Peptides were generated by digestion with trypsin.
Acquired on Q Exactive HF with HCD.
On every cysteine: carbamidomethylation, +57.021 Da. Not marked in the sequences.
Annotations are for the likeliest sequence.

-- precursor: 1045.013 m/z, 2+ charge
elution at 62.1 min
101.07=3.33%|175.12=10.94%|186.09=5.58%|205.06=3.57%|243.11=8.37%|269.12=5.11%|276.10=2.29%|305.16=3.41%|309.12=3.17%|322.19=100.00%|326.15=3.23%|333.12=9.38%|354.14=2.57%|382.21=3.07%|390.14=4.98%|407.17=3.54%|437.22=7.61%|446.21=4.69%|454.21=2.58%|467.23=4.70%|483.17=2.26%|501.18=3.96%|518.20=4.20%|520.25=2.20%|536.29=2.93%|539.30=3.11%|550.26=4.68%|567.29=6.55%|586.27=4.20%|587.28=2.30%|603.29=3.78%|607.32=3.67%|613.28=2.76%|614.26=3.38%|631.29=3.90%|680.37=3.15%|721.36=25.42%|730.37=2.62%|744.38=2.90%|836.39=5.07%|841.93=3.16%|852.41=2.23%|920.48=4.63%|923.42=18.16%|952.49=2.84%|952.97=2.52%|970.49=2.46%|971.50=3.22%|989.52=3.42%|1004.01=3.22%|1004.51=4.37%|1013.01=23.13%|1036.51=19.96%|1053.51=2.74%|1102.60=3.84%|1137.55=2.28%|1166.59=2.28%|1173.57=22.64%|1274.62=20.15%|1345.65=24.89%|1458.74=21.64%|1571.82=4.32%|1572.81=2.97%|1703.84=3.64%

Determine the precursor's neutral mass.
2088.011 Da, obtained as 2 × (m/z − 1.00728).

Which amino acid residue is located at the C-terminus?
R (arginine).

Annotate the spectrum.
322.19: y2, 721.36: y6, 1345.65: y12, 1013.01: p-CH4SO 2+, 1173.57: y10, 1458.74: y13, 1274.62: y11, 1036.51: y9, 923.42: y8, 175.12: y1, 333.12: int. QGM[Oxidation], 243.11: b3, 567.29: b6-CH4SO, 186.09: b2, 836.39: y7, 390.14: b4, 446.21: int. GM[Oxidation]QI, 1571.82: y14, 518.20: b5, 501.18: b5-NH3, 631.29: b6, 1102.60: b11-CH4SO, 603.29: a6, 607.32: y5, 1703.84: b17-CH4SO, 205.06: int. GM[Oxidation], 989.52: b10-CH4SO, 305.16: y2-NH3, 614.26: b6-NH3, 101.07: imm Q, 326.15: b4-CH4SO, 841.93: y15-NH3 2+, 680.37: b7-CH4SO, 536.29: y4, 744.38: b7, 613.28: b6-H2O, 454.21: b5-CH4SO, 276.10: int. M[Oxidation]Q, 1166.59: b11

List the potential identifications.
GQGM[Oxidation]QILATHLSDNAVDFR
How sure: secure

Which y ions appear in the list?
y1, y2, y4, y5, y6, y7, y8, y9, y10, y11, y12, y13 and y14.

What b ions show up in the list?
b2, b3, b4, b5, b6, b7 and b11.

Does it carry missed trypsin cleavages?
None were missed.

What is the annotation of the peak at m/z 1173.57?
m/z 1173.57 represents y10, namely the last 10 residues (HLSDNAVDFR), charge 1+.